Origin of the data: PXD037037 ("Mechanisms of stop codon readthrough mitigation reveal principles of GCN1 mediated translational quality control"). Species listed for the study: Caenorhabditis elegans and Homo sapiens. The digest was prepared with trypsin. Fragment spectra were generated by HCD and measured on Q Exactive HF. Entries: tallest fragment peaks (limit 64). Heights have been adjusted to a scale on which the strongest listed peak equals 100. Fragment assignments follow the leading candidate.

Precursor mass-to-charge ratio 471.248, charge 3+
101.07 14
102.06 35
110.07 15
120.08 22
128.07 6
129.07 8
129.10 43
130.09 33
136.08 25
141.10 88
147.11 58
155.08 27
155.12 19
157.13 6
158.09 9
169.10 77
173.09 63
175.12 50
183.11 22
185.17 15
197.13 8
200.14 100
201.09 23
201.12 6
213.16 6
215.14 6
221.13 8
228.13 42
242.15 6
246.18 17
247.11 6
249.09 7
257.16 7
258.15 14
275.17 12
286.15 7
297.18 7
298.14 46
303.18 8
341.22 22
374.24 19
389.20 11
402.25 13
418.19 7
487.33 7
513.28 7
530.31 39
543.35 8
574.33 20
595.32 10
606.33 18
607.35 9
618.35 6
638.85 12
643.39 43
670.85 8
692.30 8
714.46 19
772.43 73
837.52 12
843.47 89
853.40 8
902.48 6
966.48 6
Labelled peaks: y(1) at 147.11, y(2) at 246.18, y(5) at 607.35, y(10)++ at 606.33, y(11)++ at 670.85, b(2) at 201.09, b(6) at 692.30, y(1)-H2O at 129.10, y(1)-NH3 at 130.09, y(5)-CH4SO at 543.35, y(10)-CH4SO++ at 574.33, y(11)-CH4SO++ at 638.85, a(2) at 173.09, imm. E at 102.06, imm. Y at 136.08
Assignment: AEYRDGLTM[Oxidation]LVK, probability 99%
Modifications: oxidation on M9; Bond coverage: 6 of 11; Source protein: Annexin (nex-3, Q27473); Position in protein: 301-312; Organism: Caenorhabditis elegans; Observed mass: 1410.722 Da; Order not fixed by the main ion series: Y3-G6, T8-L10